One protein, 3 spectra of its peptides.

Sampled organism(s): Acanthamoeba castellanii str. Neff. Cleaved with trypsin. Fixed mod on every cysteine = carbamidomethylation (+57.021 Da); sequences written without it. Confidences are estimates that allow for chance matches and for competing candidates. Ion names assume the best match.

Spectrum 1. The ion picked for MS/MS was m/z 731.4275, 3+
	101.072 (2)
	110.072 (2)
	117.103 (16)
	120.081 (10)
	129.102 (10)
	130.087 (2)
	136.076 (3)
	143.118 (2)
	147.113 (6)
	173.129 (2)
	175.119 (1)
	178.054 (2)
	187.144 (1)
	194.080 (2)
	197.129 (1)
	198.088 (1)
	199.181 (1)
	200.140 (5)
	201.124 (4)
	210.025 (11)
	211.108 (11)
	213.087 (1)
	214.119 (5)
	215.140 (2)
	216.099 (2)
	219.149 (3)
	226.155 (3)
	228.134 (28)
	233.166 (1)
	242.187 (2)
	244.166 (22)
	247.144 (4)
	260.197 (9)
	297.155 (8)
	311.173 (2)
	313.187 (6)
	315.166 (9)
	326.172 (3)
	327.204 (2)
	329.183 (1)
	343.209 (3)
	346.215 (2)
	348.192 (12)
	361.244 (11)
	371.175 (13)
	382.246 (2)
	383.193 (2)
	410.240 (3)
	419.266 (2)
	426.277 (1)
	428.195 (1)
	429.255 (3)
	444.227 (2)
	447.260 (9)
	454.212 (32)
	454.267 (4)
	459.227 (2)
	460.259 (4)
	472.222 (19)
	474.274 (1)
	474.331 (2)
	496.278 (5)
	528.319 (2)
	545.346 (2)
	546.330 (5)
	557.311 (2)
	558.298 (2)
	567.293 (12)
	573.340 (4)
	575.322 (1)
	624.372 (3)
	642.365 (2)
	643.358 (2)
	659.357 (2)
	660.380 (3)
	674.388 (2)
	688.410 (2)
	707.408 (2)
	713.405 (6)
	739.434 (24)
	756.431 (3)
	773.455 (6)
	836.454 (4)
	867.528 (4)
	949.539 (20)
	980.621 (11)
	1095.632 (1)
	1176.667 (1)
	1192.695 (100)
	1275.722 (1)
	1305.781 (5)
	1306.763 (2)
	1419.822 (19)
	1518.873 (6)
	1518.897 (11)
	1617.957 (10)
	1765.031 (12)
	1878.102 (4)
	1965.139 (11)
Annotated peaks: y(1) +K = 147.113, y(2) +P = 244.166, y(7) = 739.434, y(8) +K = 867.528, y(9) +L = 980.621, y(10) +D = 1095.632, y(11) +P = 1192.695, y(12) +I = 1305.781, y(13) +N = 1419.822, y(14) +V = 1518.897, y(15) +V = 1617.957, y(16) +F = 1765.031, y(17) +L = 1878.102, y(18) +S = 1965.139, b(2) +VQ = 228.134, b(3) +S = 315.166, b(5) +LF = 575.322, b(6) +V = 674.388, b(7) +V = 773.455, y(1)-H2O = 129.102, y(1)-NH3 = 130.087, y(2)-H2O = 226.155, y(6)-H2O = 624.372, b(2)-NH3 = 211.108, b(3)-H2O = 297.155, b(4)-H2O = 410.240, b(5)-H2O = 557.311, b(5)-NH3 = 558.298, b(7)-NH3 = 756.431, a(2) = 200.140, SL-CO internal = 173.129, QS-H2O internal = 198.088, SL internal = 201.124, PD internal = 213.087, VN internal = 214.119, QS internal = 216.099, FV-CO internal = 219.149, LK internal = 242.187, FV internal = 247.144, QSL-H2O internal = 311.173, VVN internal = 313.187, IPD internal = 326.172, VNI internal = 327.204, QSL internal = 329.183, FVV internal = 346.215, SLF internal = 348.192, KPGV internal = 382.246, PGVE internal = 383.193, SLFV internal = 447.260, PDLK internal = 454.267, FVVN internal = 460.259, PGVEI internal = 496.278, imm Q = 101.072, imm F = 120.081
Best match: VQSLFVVNIPDLKPGVEIPK
How sure: 0.99

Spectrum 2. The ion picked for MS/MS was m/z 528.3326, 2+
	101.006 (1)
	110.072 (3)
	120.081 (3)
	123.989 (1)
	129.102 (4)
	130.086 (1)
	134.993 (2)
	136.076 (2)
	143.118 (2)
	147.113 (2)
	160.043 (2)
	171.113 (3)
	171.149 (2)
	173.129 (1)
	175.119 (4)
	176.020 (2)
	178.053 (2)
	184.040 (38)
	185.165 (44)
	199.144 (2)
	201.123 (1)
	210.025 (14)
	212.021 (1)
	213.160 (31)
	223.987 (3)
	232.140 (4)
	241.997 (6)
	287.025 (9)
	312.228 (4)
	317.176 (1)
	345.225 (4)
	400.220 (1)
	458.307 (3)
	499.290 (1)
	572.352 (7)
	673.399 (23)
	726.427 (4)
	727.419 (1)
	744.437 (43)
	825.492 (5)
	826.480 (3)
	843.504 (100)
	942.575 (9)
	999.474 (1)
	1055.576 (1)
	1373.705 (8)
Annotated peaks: y(1) +R = 175.119, y(2) +G = 232.140, y(3) +L = 345.225, y(4) +L = 458.307, y(5) +N = 572.352, y(6) +T = 673.399, y(7) +A = 744.437, y(8) +V = 843.504, y(9) +V = 942.575, b(2) +IV = 213.160, b(3) +V = 312.228, y(7)-H2O = 726.427, y(8)-H2O = 825.492, y(8)-NH3 = 826.480, a(2) = 185.165, VA-CO internal = 143.118, VA internal = 171.113, VV-CO internal = 171.149, VV internal = 199.144, ATNL internal = 400.220
Best match: IVVATNLLGR
How sure: 0.99

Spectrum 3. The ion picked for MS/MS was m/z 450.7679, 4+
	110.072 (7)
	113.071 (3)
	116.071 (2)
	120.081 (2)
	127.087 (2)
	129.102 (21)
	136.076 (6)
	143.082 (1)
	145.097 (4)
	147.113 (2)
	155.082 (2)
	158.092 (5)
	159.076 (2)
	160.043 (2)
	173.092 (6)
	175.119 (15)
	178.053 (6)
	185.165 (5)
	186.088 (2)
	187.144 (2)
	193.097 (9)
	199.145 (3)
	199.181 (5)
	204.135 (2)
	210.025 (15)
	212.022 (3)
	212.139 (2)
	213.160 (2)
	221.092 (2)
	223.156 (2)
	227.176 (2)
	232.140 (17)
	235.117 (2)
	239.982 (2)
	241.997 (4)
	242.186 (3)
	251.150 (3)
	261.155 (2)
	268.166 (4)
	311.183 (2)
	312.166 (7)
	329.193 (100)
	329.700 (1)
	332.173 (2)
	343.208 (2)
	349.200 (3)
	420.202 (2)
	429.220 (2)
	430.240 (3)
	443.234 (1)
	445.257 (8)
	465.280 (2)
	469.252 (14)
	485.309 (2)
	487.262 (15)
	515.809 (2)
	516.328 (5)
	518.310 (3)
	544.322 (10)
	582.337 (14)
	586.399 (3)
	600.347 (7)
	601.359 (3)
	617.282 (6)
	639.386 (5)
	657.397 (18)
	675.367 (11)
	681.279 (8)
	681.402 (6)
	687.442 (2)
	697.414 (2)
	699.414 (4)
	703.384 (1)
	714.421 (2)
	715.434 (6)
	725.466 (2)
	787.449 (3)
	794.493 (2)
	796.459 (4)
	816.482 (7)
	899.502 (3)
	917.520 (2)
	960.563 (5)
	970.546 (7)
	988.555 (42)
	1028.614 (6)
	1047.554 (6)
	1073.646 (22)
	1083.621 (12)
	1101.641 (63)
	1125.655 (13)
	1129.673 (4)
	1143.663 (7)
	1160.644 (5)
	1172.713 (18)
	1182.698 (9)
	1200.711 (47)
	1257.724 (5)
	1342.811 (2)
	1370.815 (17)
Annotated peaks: y(1) +R = 175.119, y(2) +G = 232.140, y(3) +P = 329.193, y(4) +T = 430.240, y(5) +G = 487.262, y(6) +I = 600.347, y(7) +V = 699.414, y(11) = 1143.663, b(2) +AT = 173.092, b(6) = 657.397, b(9) +PPH = 988.555, b(10) +I = 1101.641, b(11) +V = 1200.711, b(13) +IG = 1370.815, y(1)-NH3 = 158.092, y(3)-H2O = 311.183, y(3)-NH3 = 312.166, y(5)-H2O = 469.252, y(6)-H2O = 582.337, y(7)-H2O = 681.402, y(8)-H2O = 794.493, y(11)-H2O = 1125.655, b(2)-H2O = 155.082, b(3)-H2O = 268.166, b(6)-H2O = 639.386, b(9)-H2O = 970.546, b(10)-H2O = 1083.621, b(11)-H2O = 1182.698, a(2) = 145.097, a(9) = 960.563, a(10) = 1073.646, a(11) = 1172.713, GT internal = 159.076, IV-CO internal = 185.165, IV internal = 213.160, HI-CO internal = 223.156, PH internal = 235.117, LK internal = 242.186, HI internal = 251.150, PPH internal = 332.173, PPHI internal = 445.257, LKKD internal = 485.309, PPHIV internal = 544.322, imm H = 110.072
Best match: ATLKKDPPHIVIGTPGR
How sure: 0.99

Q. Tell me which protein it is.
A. RNA helicase (ACA1_349660, L8GJC9).

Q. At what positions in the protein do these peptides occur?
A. ATLKKDPPHIVIGTPGR (161-177), IVVATNLLGR (342-351), VQSLFVVNIPDLKPGVEIPK (405-424).

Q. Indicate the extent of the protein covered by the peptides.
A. 47 of 464 residues covered (10%).